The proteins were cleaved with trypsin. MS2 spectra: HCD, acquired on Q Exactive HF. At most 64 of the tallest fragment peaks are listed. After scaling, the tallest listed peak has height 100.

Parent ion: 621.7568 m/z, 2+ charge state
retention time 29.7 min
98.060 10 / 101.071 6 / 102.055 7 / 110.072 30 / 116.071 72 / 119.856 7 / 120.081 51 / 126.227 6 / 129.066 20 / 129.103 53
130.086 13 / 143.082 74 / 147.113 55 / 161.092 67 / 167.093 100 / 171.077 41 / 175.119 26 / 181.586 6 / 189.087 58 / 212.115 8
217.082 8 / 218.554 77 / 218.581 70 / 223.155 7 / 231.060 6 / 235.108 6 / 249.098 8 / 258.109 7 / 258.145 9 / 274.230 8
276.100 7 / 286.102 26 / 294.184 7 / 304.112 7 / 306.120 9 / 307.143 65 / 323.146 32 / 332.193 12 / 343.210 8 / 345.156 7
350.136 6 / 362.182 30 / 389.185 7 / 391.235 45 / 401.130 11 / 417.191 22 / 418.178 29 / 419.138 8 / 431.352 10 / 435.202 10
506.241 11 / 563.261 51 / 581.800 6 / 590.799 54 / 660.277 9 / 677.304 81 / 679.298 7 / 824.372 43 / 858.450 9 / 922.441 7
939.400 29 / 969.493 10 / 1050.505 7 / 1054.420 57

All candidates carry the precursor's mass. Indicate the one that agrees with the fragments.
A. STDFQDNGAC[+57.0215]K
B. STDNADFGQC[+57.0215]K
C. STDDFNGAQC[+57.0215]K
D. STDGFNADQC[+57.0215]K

C; STDDFNGAQC[+57.0215]K. Compare the matched b and y ions: 7 for A, 7 for B, 12 for C and 7 for D.

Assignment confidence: high, 99%
Peak assignments:
101.071 → immonium Q
120.081 → immonium F
129.066 → int GA
129.103 → y(1)-H2O
130.086 → y(1)-NH3
147.113 → y(1)
161.092 → a(2)
171.077 → b(2)-H2O
189.087 → b(2)
217.082 → int TD
231.060 → int DD
286.102 → b(3)-H2O
304.112 → b(3)
307.143 → y(2)
401.130 → b(4)-H2O
417.191 → y(3)-H2O
418.178 → y(3)-NH3
419.138 → b(4)
435.202 → y(3)
506.241 → y(4)
563.261 → y(5)
660.277 → y(6)-NH3
677.304 → y(6)
824.372 → y(7)
939.400 → y(8)
1054.420 → y(9)